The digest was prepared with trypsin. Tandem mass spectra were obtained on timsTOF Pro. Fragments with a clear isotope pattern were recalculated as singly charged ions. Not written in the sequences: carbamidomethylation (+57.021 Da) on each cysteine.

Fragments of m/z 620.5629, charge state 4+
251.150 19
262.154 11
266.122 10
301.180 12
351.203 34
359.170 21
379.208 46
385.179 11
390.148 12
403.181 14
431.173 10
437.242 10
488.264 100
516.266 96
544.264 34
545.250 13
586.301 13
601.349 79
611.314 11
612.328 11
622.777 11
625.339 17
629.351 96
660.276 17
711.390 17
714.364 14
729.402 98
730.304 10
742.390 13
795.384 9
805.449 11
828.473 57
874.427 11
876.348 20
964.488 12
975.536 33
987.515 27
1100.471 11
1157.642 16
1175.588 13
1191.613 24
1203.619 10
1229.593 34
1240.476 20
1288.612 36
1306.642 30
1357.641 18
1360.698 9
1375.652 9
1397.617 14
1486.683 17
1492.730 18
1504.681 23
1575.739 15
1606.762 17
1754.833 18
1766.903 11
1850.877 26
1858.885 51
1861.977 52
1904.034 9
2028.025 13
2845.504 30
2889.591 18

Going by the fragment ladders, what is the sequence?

Precursor (4+) at m/z 620.5629: neutral mass 2478.222 Da.

y fragments, read from the C-terminus, starting with one water and one proton (19.018):
y(n) 351.203: +332.185 = a gap that this step does not resolve
y(n) 488.264: +137.061 = H
y(n) 601.349: +113.085 = L/I
y(n) 729.402: +128.053 = Q
y(n) 828.473: +99.071 = V
y(n) 975.536: +147.063 = F
y(n) 1191.613: +216.077 = a gap (could be D + T, or E + S, in either order)
y(n) 1306.642: +115.029 = D
y(n) 1492.730: +186.088 = W
y(n) 1606.762: +114.032 = N
y(n) 1850.877: +244.115 = a gap (could be F + P, or L/I + M, in either order)
From: last y ion; to: whole peptide (MH+); difference: 628.35 = a gap that this step does not resolve

b series (read from the N-terminus; start 1.007, a proton):
b2 251.150: +250.143 = a gap (could be H + L/I, in either order)
b3 379.208: +128.058 = Q
b4 516.266: +137.058 = H
b5 629.351: +113.085 = L/I
b(n) 987.515: +358.164 = a gap that this step does not resolve
b(n) 1288.612: +301.097 = a gap (could be D + W, in either order)
b(n) 1375.652: +87.040 = S
b(n) 1504.681: +129.029 = E

These steps get as far as [250.143]QHL[244.115]NWDSEFVQLH[332.185], leaving the gaps open. Each L may be isoleucine.

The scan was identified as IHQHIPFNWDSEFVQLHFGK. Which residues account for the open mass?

IH weighs 250.143, for the gap of 250.143.
PF weighs 244.121, for the gap of 244.115.
FGK weighs 332.185, for the gap of 332.185.
Calculated mass 2478.223 Da; observed 2478.222 Da.

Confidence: 99%
Peak assignments: 251.150 [b2]; 266.122 [HQ internal]; 301.180 [y5^2]; 351.203 [y3]; 359.170 [PFN internal]; 379.208 [b3]; 403.181 [HQH internal]; 437.242 [b7^2]; 488.264 [y4]; 516.266 [b4]; 545.250 [PFNW internal]; 601.349 [y5]; 612.328 [b5-NH3]; 629.351 [b5]; 660.276 [PFNWD internal]; 729.402 [y6]; 795.384 [y13-NH3^2]; 828.473 [y7]; 975.536 [y8]; 987.515 [b8]; 1191.613 [y10]; 1288.612 [b10]; 1306.642 [y11]; 1357.641 [b11-H2O]; 1375.652 [b11]; 1486.683 [b12-H2O]; 1492.730 [y12]; 1504.681 [b12]; 1606.762 [y13]; 1850.877 [y15]